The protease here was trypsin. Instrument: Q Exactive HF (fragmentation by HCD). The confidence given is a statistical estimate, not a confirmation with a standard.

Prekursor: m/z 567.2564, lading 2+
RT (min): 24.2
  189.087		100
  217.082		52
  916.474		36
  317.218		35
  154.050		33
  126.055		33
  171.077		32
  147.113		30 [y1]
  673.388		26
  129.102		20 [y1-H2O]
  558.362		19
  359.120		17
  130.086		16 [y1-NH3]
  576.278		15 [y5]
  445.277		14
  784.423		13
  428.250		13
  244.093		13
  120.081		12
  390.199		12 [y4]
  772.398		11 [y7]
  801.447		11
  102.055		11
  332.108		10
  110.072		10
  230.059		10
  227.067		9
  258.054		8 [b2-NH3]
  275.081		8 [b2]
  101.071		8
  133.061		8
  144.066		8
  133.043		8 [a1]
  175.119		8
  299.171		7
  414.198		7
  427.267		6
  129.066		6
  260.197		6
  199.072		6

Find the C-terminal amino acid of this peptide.
K (lysine).

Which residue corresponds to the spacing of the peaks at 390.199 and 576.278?
The distance between the peaks is 186.079, which fits the residue mass of tryptophan (W), 186.079.

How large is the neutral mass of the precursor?
With 1.00728 as the proton mass, (m/z − 1.00728) × 2 = 1132.498 Da.

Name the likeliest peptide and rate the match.
#1 C[Carbamidomethyl]NSPVWGADK (confidence 0.99)

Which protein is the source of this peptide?
Core histone macro-H2A.1 (MACROH2A1, O75367), residues 273 to 282.

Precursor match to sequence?
The calculated m/z comes out at 567.2558, for an error of +1.0 ppm.

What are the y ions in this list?
y1, y4, y5 and y7.